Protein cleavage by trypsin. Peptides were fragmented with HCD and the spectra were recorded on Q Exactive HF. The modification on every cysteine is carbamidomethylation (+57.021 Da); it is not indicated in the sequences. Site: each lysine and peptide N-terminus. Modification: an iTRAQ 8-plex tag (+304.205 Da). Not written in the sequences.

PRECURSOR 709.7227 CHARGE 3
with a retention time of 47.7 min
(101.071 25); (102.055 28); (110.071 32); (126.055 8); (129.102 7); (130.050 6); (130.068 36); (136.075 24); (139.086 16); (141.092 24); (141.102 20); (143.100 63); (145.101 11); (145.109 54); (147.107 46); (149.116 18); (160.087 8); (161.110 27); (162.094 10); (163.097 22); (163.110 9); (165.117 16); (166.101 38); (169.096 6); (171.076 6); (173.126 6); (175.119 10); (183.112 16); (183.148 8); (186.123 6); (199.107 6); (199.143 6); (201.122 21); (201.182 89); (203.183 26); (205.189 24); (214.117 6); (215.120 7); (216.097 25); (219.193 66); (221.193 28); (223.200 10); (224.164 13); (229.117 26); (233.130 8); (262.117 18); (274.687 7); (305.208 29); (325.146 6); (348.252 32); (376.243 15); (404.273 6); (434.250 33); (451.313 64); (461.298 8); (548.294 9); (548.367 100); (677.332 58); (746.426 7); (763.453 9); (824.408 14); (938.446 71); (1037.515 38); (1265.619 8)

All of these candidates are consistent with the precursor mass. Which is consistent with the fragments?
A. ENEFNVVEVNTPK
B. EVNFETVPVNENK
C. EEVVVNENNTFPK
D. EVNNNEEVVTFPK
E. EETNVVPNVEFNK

A, which is ENEFNVVEVNTPK.

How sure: very strong, 99%
Peaks accounted for: 548.367 [y2+] | 938.446 [b5+] | 451.313 [y1+] | 677.332 [b3+] | 1037.515 [b6+] | 434.250 [b1+] | 305.208 [cleaved tag] | 102.055 [imm E] | 824.408 [b4+] | 548.294 [b2+] | 763.453 [y4+] | 1265.619 [b8+] | 274.687 [y2++] | 746.426 [y4-NH3+]